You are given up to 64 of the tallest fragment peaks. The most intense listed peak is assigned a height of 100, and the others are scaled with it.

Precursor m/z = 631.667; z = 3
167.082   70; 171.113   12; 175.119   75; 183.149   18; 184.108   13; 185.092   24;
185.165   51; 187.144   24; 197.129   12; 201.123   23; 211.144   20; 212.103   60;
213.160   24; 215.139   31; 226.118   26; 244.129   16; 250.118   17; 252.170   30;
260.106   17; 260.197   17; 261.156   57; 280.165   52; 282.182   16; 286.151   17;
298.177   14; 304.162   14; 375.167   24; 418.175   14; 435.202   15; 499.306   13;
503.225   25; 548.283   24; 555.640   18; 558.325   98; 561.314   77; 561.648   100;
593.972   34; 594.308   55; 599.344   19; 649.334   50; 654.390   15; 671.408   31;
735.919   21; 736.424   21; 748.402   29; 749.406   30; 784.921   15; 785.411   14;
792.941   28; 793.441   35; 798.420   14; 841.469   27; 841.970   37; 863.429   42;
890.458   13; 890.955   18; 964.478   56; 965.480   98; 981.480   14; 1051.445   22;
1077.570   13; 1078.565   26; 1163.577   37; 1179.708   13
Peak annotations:
ion	m/z
y1	175.119
y2	304.162
y15 2+	890.458
y15 3+	593.972
y2-H2O	286.151
a2	201.123
y15 3+ 13C	594.308
y15 2+ 13C	890.955
Peptide call: LN(deam)IPC(cam)LGLEINHTIER, probability 0.25 / LNIPC(cam)LGLEIN(deam)HTIER, probability 0.05 / something else, probability 0.70
Same sequence; the site is what is uncertain.
Precursor neutral mass: 1891.979 Da

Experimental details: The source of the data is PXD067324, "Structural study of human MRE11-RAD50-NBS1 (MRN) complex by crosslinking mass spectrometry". In terms of species, the sample is from Homo sapiens. Digestion enzyme: trypsin. The instrument used was Orbitrap Exploris 480. Charge deconvolution was applied to those fragments whose charge was readable.